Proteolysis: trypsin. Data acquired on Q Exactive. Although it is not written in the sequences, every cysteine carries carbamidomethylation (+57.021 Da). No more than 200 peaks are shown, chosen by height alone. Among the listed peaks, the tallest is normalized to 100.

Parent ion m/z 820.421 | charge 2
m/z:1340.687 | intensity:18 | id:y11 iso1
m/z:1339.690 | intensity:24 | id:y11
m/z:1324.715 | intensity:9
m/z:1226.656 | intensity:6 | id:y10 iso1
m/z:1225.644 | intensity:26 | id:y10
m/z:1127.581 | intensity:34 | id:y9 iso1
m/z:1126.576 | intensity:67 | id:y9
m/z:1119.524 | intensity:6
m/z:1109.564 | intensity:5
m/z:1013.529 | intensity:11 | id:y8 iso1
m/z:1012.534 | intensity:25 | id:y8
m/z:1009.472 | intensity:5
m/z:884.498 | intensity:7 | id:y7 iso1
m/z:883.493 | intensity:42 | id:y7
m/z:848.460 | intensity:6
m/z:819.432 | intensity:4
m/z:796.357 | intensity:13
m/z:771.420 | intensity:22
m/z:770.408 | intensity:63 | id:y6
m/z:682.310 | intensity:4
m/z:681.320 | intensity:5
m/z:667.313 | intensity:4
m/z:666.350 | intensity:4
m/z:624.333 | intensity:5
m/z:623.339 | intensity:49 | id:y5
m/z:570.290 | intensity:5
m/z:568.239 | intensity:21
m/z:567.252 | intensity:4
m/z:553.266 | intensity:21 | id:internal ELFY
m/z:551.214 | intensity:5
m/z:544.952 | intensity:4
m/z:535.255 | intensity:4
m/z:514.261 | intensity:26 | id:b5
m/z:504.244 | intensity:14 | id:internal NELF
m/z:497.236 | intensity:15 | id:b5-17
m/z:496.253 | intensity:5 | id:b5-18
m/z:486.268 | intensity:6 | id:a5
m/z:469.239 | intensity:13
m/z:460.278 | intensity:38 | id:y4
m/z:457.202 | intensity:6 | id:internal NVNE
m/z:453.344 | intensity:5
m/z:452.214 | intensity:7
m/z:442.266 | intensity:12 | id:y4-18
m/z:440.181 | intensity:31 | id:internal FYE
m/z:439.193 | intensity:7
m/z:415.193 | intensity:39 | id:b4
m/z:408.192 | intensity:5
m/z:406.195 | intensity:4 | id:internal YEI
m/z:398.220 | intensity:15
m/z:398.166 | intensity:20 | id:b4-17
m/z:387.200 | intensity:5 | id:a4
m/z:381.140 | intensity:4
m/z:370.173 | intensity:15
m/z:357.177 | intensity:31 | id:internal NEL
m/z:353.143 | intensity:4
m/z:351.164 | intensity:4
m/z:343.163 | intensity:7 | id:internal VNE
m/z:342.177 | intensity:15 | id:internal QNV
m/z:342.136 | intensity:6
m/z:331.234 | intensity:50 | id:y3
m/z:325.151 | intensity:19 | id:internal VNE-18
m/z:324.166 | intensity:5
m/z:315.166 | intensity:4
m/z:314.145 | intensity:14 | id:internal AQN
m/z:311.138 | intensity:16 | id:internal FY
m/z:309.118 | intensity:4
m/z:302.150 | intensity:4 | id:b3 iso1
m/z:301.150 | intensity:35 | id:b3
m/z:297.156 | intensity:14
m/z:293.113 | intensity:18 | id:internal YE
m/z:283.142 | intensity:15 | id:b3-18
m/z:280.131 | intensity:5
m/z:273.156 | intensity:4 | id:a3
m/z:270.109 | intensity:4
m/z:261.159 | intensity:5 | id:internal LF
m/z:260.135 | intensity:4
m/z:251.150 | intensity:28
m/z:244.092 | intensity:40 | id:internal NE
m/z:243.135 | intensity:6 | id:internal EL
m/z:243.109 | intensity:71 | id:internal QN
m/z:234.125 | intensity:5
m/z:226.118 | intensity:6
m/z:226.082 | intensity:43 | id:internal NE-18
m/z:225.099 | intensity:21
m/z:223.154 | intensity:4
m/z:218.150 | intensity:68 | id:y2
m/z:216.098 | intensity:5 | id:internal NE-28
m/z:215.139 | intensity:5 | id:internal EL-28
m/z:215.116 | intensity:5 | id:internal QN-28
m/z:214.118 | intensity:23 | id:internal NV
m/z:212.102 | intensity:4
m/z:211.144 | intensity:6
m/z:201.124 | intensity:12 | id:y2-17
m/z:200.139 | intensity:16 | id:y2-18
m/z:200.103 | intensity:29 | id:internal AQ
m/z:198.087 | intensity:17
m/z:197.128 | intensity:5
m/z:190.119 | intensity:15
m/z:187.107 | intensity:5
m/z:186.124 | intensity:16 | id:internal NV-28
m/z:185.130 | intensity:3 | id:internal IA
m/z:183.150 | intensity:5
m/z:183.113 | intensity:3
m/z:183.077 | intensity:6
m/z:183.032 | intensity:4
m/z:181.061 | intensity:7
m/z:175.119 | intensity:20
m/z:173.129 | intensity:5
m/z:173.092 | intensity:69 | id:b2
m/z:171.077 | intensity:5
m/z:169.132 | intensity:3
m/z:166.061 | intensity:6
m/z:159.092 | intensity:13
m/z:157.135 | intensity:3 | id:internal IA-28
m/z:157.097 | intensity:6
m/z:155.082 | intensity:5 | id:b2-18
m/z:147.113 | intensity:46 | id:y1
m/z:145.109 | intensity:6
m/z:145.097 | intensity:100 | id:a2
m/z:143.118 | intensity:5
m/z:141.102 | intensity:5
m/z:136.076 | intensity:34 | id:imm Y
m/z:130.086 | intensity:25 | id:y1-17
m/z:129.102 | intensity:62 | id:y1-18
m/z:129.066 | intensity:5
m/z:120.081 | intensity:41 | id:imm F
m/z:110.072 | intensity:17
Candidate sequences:
1) TAQNVNELFYEIAK - 99%
Share of listed intensity explained: 76%; Bonds covered: 12 of 13; Observed mass: 1638.827 Da; Residues the ladder does not order: T1-A2